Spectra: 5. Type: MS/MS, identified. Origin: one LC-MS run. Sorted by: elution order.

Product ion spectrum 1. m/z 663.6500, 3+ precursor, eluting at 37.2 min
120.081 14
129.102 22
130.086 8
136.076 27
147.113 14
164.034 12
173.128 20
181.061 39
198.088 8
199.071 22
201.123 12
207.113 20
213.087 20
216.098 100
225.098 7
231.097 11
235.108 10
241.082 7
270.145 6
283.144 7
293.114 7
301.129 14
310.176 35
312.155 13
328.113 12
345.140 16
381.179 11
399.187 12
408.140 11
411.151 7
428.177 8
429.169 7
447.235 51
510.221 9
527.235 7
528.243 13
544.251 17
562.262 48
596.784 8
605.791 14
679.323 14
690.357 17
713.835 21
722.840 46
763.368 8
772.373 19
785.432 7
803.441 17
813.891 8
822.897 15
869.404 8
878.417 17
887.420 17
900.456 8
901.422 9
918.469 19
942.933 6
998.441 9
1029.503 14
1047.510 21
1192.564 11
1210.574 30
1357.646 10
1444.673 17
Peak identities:
  147.113 y1 +K
  310.176 y2 +Y
  447.235 y3 +H
  562.262 y4 +N[Deamidated]
  690.357 y5 +K
  803.441 y6 +L
  918.469 y7 +D
  1047.510 y8 +E
  1210.574 y9 +Y
  605.791 y9^2+
  1357.646 y10 +F
  679.323 y10^2+
  1444.673 y11 +S
  722.840 y11^2+
  772.373 y12^2+ +V
  822.897 y13^2+ +T
  887.420 y14^2+ +E
  216.098 b2 +SQ
  345.140 b3 +E
  129.102 y1-H2O
  130.086 y1-NH3
  544.251 y4-H2O
  900.456 y7-H2O
  1029.503 y8-H2O
  1192.564 y9-H2O
  596.784 y9-H2O^2+
  713.835 y11-H2O^2+
  763.368 y12-H2O^2+
  813.891 y13-H2O^2+
  878.417 y14-H2O^2+
  942.933 y15-NH3^2+
  198.088 b2-H2O
  199.071 b2-NH3
  328.113 b3-NH3
  428.177 b4-H2O
  173.128 TV-CO internal
  201.123 TV internal
  207.113 SF-CO internal
  213.087 ET-H2O internal
  231.097 ET internal
  235.108 SF internal
  293.114 YE internal
  301.129 HY internal
  408.140 YED internal
  120.081 F immonium
  136.076 Y immonium
Suggested sequence: SQETVSFYEDLKN[Deamidated]HYK
Probability: 99%

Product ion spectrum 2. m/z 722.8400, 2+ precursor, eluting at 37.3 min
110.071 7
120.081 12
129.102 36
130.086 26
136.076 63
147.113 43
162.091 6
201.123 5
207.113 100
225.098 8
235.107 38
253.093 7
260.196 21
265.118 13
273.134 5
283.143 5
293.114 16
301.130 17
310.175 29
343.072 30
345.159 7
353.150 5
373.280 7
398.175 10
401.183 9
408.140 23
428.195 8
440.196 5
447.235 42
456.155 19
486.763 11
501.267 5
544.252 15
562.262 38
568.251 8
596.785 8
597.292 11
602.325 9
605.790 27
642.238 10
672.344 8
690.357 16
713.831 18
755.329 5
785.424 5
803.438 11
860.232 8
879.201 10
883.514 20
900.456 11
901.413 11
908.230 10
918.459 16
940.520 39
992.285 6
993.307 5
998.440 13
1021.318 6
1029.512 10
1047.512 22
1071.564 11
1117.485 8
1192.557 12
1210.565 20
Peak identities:
  147.113 y1 +K
  310.175 y2 +Y
  447.235 y3 +H
  562.262 y4 +N[Deamidated]
  690.357 y5 +K
  803.438 y6 +L
  918.459 y7 +D
  1047.512 y8 +E
  1210.565 y9 +Y
  605.790 y9^2+
  235.107 b2 +SF
  398.175 b3 +Y
  642.238 b5 +ED
  755.329 b6 +L
  998.440 b8 +KN[Deamidated]
  568.251 b9^2+ +H
  129.102 y1-H2O
  130.086 y1-NH3
  544.252 y4-H2O
  900.456 y7-H2O
  1192.557 y9-H2O
  596.785 y9-H2O^2+
  1117.485 b9-H2O
  207.113 a2
  713.831 p-H2O^2+
  225.098 N[Deamidated]H-CO internal
  253.093 N[Deamidated]H internal
  265.118 YE-CO internal
  273.134 HY-CO internal
  293.114 YE internal
  301.130 HY internal
  408.140 YED internal
  110.071 H immonium
  120.081 F immonium
  136.076 Y immonium
  597.292 y9-H2O^2+ isotope
Suggested sequence: SFYEDLKN[Deamidated]HYK
Probability: 99%

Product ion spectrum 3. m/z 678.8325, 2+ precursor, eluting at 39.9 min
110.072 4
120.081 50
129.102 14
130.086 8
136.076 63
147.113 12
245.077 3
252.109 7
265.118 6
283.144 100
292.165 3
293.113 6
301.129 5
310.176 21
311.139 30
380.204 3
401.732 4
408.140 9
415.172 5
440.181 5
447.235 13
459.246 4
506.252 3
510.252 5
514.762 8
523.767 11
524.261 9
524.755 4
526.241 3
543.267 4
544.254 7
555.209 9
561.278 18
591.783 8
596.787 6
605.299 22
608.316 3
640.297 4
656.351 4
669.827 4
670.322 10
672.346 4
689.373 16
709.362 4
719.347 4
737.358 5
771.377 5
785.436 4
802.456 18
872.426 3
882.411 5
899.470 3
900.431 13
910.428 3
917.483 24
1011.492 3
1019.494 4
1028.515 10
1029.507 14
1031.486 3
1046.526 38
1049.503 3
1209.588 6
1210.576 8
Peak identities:
  147.113 y1 +K
  310.176 y2 +Y
  447.235 y3 +H
  561.278 y4 +N
  689.373 y5 +K
  802.456 y6 +L
  401.732 y6^2+
  917.483 y7 +D
  459.246 y7^2+
  1046.526 y8 +E
  523.767 y8^2+
  1209.588 y9 +Y
  605.299 y9^2+
  311.139 b2 +FY
  440.181 b3 +E
  555.209 b4 +D
  910.428 b7 +LKN
  129.102 y1-H2O
  130.086 y1-NH3
  292.165 y2-H2O
  543.267 y4-H2O
  544.254 y4-NH3
  672.346 y5-NH3
  785.436 y6-NH3
  899.470 y7-H2O
  1028.515 y8-H2O
  1029.507 y8-NH3
  514.762 y8-H2O^2+
  596.787 y9-NH3^2+
  283.144 a2
  669.827 p-H2O^2+
  670.322 p-NH3^2+
  245.077 ED internal
  252.109 NH internal
  265.118 YE-CO internal
  293.113 YE internal
  301.129 HY internal
  380.204 KNH internal
  408.140 YED internal
  415.172 NHY internal
  110.072 H immonium
  120.081 F immonium
  136.076 Y immonium
Suggested sequence: FYEDLKNHYK
Probability: 99%

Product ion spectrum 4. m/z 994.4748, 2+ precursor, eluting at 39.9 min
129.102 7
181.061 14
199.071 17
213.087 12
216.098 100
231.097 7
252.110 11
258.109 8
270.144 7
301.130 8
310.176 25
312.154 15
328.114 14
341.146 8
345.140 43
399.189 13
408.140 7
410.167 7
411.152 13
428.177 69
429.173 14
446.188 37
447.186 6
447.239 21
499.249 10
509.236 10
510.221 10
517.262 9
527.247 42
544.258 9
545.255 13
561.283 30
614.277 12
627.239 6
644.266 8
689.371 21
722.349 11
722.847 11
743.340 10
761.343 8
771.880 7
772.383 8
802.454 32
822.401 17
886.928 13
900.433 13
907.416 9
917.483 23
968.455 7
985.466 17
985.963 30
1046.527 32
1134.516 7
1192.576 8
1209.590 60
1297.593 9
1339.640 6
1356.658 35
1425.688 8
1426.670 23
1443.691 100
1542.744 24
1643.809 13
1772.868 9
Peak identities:
  310.176 y2 +YK
  447.239 y3 +H
  561.283 y4 +N
  689.371 y5 +K
  802.454 y6 +L
  917.483 y7 +D
  1046.527 y8 +E
  1209.590 y9 +Y
  1356.658 y10 +F
  1443.691 y11 +S
  722.349 y11^2+
  1542.744 y12 +V
  771.880 y12^2+
  1643.809 y13 +T
  822.401 y13^2+
  886.928 y14^2+ +E
  216.098 b2 +SQ
  345.140 b3 +E
  446.188 b4 +T
  545.255 b5 +V
  129.102 y1-H2O
  1339.640 y10-NH3
  1425.688 y11-H2O
  1426.670 y11-NH3
  199.071 b2-NH3
  328.114 b3-NH3
  428.177 b4-H2O
  527.247 b5-H2O
  614.277 b6-H2O
  761.343 b7-H2O
  517.262 a5
  985.466 p-H2O^2+
  985.963 p-NH3^2+
  213.087 ET-H2O internal
  231.097 ET internal
  252.110 NH internal
  258.109 QE internal
  301.130 HY internal
  408.140 YED internal
  722.847 y11^2+ isotope
  772.383 y12^2+ isotope
Suggested sequence: SQETVSFYEDLKNHYK
Probability: 99%

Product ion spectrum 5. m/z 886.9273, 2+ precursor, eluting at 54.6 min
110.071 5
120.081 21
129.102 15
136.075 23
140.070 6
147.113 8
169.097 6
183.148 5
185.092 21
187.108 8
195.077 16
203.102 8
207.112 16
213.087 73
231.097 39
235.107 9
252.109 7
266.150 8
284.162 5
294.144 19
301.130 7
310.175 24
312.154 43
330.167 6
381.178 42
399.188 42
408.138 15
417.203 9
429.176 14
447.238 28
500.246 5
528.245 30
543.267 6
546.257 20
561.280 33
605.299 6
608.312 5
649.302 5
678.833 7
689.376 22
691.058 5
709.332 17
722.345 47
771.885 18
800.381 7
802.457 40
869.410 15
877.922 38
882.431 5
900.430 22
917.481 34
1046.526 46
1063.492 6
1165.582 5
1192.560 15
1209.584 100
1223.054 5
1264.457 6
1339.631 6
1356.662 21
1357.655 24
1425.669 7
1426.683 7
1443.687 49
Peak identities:
  147.113 y1 +K
  310.175 y2 +Y
  447.238 y3 +H
  561.280 y4 +N
  689.376 y5 +K
  802.457 y6 +L
  917.481 y7 +D
  1046.526 y8 +E
  1209.584 y9 +Y
  605.299 y9^2+
  1356.662 y10 +F
  678.833 y10^2+
  1443.687 y11 +S
  722.345 y11^2+
  771.885 y12^2+ +V
  231.097 b2 +ET
  330.167 b3 +V
  417.203 b4 +S
  129.102 y1-H2O
  543.267 y4-H2O
  1192.560 y9-NH3
  1339.631 y10-NH3
  1425.669 y11-H2O
  1426.683 y11-NH3
  213.087 b2-H2O
  312.154 b3-H2O
  399.188 b4-H2O
  546.257 b5-H2O
  709.332 b6-H2O
  203.102 a2
  877.922 p-H2O^2+
  169.097 VS-H2O internal
  187.108 VS internal
  207.112 SF-CO internal
  235.107 SF internal
  252.109 NH internal
  301.130 HY internal
  408.138 YED internal
  110.071 H immonium
  120.081 F immonium
  136.075 Y immonium
  1357.655 y10 isotope
Suggested sequence: ETVSFYEDLKNHYK
Probability: 99%

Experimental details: Species of origin: Homo sapiens. Tandem mass spectra were obtained by HCD.